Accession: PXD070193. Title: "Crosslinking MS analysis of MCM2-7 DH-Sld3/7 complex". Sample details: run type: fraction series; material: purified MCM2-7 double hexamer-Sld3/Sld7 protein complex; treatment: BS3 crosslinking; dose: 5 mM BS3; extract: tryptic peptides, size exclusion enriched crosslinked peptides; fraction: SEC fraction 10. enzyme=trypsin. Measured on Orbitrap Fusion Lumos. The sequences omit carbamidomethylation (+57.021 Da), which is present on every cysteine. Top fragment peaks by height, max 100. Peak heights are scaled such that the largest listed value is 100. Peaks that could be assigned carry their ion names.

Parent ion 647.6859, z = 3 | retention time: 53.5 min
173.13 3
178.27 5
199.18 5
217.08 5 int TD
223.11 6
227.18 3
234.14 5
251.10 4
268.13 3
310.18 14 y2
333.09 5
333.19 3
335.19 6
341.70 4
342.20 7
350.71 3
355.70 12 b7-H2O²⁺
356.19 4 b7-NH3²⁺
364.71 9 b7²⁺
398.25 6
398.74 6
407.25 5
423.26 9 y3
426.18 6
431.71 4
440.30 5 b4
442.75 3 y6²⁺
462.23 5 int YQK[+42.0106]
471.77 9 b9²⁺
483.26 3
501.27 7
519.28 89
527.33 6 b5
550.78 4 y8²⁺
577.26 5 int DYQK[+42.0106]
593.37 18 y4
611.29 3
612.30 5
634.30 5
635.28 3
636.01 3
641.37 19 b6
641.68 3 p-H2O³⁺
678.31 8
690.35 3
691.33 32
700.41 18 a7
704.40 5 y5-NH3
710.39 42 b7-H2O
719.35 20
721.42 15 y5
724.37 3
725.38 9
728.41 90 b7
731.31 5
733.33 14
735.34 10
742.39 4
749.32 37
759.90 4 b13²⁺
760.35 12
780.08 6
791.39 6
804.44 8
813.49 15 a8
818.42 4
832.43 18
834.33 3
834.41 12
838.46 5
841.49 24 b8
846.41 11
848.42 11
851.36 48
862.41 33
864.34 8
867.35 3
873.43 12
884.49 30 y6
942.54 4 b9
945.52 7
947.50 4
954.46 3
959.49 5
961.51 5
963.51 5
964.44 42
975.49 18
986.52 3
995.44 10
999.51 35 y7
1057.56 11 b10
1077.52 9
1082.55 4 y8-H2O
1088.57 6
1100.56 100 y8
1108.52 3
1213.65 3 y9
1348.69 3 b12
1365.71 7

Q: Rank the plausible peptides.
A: LRGISNSITDYQK[+42.0106]LYK - very likely

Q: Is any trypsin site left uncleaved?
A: The enzyme failed to cut after R2, giving a count of 1.

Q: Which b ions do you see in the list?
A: b4, b5, b6, b7, b8, b9, b10, b12 and b13.

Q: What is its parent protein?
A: Mitochondrial morphogenesis protein SLD7 (SLD7, Q08457), residues 198 to 213.

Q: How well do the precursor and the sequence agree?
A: The calculated m/z is 647.6862, so the error is -0.4 ppm.